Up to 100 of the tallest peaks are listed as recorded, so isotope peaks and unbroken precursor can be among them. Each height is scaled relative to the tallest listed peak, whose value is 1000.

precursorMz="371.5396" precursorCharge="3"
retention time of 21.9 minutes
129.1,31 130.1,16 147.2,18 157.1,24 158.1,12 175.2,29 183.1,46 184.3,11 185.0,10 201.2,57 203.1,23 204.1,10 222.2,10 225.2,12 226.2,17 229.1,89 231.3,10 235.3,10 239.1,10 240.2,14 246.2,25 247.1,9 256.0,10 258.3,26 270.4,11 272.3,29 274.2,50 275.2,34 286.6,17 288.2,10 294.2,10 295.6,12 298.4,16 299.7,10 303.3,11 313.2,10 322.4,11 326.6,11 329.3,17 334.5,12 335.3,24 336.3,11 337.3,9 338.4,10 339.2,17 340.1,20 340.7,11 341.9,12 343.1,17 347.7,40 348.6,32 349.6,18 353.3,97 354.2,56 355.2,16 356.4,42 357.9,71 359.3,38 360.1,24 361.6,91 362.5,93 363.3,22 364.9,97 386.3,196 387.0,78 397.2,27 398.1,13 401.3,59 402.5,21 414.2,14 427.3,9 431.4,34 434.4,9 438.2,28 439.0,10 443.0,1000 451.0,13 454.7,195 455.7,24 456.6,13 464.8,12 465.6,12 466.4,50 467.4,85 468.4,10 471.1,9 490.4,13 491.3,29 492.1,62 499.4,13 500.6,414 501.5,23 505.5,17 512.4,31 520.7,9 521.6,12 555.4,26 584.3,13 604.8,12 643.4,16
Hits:
1. LDLGGQKPER (prob. 0.99)
Modified residues: none | Bond coverage: 6 of 9 | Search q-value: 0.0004
Labelled peaks: y1 at 175.2 | b2 at 229.1 | y6^2+ at 357.9 | y7^2+ at 386.3 | y3 at 401.3 | y3 M+1 at 402.5 | y8^2+ at 443.0 | y9^2+ at 500.6

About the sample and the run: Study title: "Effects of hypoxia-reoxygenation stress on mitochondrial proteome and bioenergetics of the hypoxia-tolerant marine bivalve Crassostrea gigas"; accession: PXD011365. The sample was obtained from Magallana gigas. Sample conditions: material: gill mitochondria. The protease here was trypsin. Fragmentation type: CID. Low-resolution MS/MS; allow 0.5 m/z on fragment masses.